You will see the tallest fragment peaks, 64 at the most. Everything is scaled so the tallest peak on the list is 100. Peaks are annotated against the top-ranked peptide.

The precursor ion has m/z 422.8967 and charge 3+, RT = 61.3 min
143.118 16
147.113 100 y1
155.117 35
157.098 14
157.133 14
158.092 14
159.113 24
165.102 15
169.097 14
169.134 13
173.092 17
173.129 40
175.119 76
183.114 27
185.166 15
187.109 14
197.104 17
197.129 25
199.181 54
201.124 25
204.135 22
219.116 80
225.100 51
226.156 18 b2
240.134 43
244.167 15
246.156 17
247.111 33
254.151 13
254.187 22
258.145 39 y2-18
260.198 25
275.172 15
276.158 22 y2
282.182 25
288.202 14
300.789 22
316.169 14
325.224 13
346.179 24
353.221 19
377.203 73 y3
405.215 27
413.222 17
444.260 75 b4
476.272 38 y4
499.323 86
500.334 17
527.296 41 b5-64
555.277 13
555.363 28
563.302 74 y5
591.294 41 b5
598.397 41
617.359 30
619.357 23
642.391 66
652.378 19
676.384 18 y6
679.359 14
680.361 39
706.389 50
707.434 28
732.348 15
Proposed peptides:
#1 KPFAM[Oxidation]ISVTEK (high, 99%)
PTMs: oxidation on M5 | Theoretical neutral mass: 1265.6690 Da | Matched intensity: 27% | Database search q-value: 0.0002 | Species: Rattus norvegicus | Neutral mass: 1265.668 Da | Residues whose order the peaks leave open: K1-P2, F3-A4

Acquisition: Organism(s): Rattus norvegicus. Cleavage enzyme: trypsin. Spectra were acquired by HCD fragmentation; the instrument was Q Exactive.